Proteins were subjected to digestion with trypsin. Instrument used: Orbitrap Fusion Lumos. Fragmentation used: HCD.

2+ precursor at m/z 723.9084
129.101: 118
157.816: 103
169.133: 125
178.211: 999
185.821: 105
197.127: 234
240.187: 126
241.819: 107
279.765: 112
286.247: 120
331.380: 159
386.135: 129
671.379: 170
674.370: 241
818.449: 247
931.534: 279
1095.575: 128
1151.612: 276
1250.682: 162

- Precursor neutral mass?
  It comes to 1445.802 Da, via (m/z − 1.00728) × 2.

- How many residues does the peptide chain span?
  13 amino acid residues.

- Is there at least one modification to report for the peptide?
  No reportable modification.

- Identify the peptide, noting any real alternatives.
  {"VPVGYLFTIANPR": "99%"}

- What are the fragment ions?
  931.534 is y8 | 1151.612 is y10 | 818.449 is y7 | 674.370 is y12^2+ | 197.127 is b2 | 671.379 is y6 | 1250.682 is y11 | 169.133 is a2

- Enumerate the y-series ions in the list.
  y6, y7, y8, y10, y11 and y12.

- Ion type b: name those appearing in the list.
  b2.

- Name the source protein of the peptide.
  Glucose-methanol-choline oxidoreductase:FAD dependentoxidoreductase:GMC oxidoreductase (MSMEI_3295, I7FM11), residues 46 to 58.

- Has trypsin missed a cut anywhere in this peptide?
  It has none.